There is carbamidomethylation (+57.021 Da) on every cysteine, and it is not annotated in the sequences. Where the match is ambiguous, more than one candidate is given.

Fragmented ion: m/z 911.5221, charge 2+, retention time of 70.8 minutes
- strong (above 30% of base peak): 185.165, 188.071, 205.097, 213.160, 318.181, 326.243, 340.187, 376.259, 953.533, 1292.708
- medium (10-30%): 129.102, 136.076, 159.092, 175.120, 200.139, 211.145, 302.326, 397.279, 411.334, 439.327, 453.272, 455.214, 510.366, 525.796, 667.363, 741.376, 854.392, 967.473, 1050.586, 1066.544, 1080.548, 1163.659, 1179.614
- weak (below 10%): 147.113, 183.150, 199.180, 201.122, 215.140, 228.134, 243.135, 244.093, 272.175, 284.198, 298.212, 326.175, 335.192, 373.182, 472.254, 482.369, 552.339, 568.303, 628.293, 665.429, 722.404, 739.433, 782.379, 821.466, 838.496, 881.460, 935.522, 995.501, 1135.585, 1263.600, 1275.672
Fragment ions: 159.092 immonium W, 183.150 internal PL-CO, 185.165 a2, 205.097 y1, 211.145 internal PL, 213.160 b2, 215.140 internal LE-CO, 243.135 internal LE, 298.212 internal LIA, 318.181 y2, 326.243 b3, 340.187 internal PLE, 397.279 internal VLIA, 411.334 a4, 439.327 b4, 453.272 internal PLEL, 455.214 internal DPLE, 482.369 a5, 510.366 b5, 552.339 internal PLELV, 722.404 b7-NH3, 739.433 b7, 838.496 b8, 935.522 b9-H2O, 953.533 b9, 1050.586 b10, 1163.659 b11, 1275.672 b12-NH3, 1292.708 b12
Plausible peptides:
- LVLIANDVDPLELVLW, high
Molecular formula: C87H140N18O24
Explained intensity: 62%
Bond coverage: 12 of 15
Peptide ends: one end was not made by the enzyme
Stretches of unproven order: L1-V2, N6-D7, L13-V14

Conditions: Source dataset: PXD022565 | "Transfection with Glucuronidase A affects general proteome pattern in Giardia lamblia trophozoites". The sample under study is from Giardia duodenalis assemblage B. Sample conditions: strain: WBC6; material: trophozoites; genotype: wild type (untransfected); medium: modified TYI-S-33. The proteins underwent trypsin digestion. Measured on Q Exactive HF (HCD).